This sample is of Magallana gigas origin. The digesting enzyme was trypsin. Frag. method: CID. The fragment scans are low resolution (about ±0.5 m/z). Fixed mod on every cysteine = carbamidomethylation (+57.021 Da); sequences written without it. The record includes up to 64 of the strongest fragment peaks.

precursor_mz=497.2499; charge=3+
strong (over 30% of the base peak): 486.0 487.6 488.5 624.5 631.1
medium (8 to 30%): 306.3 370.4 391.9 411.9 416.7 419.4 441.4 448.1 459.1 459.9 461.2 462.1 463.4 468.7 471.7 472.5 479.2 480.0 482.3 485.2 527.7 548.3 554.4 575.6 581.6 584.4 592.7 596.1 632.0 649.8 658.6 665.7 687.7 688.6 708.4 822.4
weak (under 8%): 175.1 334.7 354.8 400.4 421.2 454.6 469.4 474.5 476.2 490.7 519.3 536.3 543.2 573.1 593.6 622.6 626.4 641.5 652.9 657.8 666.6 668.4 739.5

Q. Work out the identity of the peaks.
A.
- y1 +R, 175.1
- y2 +M, 306.3
- y3 +I, 419.4
- y4 +E, 548.3
- y5 +C, 708.4
- y5++, 354.8
- y6 +N, 822.4
- y6++, 411.9
- y7++ +N, 468.7
- b4, 441.4
- b5 +I, 554.4
- b6 +N, 668.4
- b6++, 334.7
- b7++ +N, 391.9
- b8++ +C, 471.7
- b11++ or y11-H2O++, 658.6

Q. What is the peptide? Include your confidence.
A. RGLNINNCEIMR (secure)